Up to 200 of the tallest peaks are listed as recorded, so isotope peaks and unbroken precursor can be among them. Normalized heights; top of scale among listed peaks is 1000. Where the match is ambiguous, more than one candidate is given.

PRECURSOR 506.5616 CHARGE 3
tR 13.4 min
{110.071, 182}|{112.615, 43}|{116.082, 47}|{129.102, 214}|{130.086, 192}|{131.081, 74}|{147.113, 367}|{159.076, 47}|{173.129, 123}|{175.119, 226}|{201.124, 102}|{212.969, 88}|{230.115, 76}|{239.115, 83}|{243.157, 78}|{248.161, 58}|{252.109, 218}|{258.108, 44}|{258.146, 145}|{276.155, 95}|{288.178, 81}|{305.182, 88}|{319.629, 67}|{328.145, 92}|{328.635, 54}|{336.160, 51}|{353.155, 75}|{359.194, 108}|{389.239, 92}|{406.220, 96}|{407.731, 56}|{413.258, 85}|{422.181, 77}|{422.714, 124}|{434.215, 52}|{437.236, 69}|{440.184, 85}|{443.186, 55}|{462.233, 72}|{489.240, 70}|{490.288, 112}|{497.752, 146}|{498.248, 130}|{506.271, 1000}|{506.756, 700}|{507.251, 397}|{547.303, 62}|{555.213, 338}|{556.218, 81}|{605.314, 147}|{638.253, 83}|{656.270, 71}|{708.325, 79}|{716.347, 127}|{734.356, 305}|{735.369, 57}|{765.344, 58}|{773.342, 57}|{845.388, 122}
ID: HNTSDTQEDTLEK
Reliability: almost certain
Chemical formula: C60H96N18O28; Calculated mass: 1516.6641 Da; Mass error: -0.8 ppm; Bonds covered: 11 of 12; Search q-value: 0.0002; Organism: Bos taurus; Measured neutral mass: 1516.663 Da; Residues whose order the peaks leave open: H1-N2
Assignments: 110.071 = H immonium, 129.102 = y1-H2O, 130.086 = y1-NH3, 147.113 = y1, 230.115 = internal-TQ, 252.109 = b2, 258.108 = internal-QE, 258.146 = y2-H2O, 276.155 = y2, 319.629 = b6-H2O(2+), 328.635 = b6(2+), 353.155 = b3, 389.239 = y3, 422.181 = b4-H2O, 440.184 = b4, 490.288 = y4, 555.213 = b5, 556.218 = b5 13C, 605.314 = y5, 638.253 = b6-H2O, 656.270 = b6, 716.347 = y6-H2O, 734.356 = y6, 845.388 = y7-NH3

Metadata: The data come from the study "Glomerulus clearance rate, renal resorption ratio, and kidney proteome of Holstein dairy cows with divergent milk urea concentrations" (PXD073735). Source species: Bos taurus. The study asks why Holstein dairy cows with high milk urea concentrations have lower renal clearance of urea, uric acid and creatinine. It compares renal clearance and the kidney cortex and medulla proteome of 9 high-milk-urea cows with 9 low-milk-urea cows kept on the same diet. Recorded for this sample: strain: German Holstein; material: kidney cortex and medulla; medium: total mixed ration, 15% crude protein. Proteins were cut into peptides with trypsin. Tandem mass spectra were obtained on Q Exactive HF.